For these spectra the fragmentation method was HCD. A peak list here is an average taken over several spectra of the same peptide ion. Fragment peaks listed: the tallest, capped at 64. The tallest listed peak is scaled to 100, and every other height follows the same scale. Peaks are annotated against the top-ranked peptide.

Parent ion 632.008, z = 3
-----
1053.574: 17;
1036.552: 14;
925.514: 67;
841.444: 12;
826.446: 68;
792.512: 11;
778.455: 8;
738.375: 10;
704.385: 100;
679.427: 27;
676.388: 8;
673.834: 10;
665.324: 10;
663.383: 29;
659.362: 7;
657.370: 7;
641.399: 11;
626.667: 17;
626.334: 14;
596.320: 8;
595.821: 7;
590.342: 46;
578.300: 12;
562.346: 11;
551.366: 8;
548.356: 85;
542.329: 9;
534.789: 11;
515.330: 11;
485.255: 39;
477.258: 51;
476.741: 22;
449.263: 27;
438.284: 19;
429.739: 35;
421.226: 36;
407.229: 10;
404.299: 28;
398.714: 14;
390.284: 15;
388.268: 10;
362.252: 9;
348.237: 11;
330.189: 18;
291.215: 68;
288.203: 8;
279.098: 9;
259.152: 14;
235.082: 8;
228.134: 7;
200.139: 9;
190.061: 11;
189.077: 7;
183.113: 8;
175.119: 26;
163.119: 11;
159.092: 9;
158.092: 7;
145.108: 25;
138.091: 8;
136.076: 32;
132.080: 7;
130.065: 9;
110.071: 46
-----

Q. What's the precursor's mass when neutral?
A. In daltons, 1893.002, from (m/z − 1.00728) × 3.

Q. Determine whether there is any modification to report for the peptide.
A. Yes. Modification entry: an iTRAQ 4-plex tag on the N-terminus.

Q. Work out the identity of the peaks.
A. Imm-H at 110.071 | Imm-Y at 136.076 | tag ion at 145.108 | y1-17 at 158.092 | y1 at 175.119 | int. LN-28 at 200.139 | int. LN at 228.134 | b1 at 259.152 | int. YD at 279.098 | y2 at 288.203 | b2 at 330.189 | b6^2 at 421.226 | a3 at 449.263 | b7-17^2 at 476.741 | b3 at 477.258 | b7^2 at 485.255 | b8^2 at 534.789 | y4 at 548.356 | a4 at 562.346 | b4 at 590.342 | y9^2 at 595.821 | y9^2 isotope at 596.320 | prec-17^3 at 626.334 | prec-17^3 isotope at 626.667 | y5 at 663.383 | b10-17^2 at 665.324 | b10^2 at 673.834 | a5 at 676.388 | b5 at 704.385 | y6 at 826.446 | b6 at 841.444 | y7 at 925.514 | y8-17 at 1036.552 | y8 at 1053.574

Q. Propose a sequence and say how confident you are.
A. (itraq4)-NAFLNHQVYDFILR
Estimated probability: 99%

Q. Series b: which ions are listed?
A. b1, b2, b3, b4, b5, b6, b7, b8 and b10.

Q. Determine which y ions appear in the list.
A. y1, y2, y4, y5, y6, y7, y8 and y9.

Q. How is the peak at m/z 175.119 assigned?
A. The m/z 175.119 peak is y1, meaning the last residue (R), charge 1+.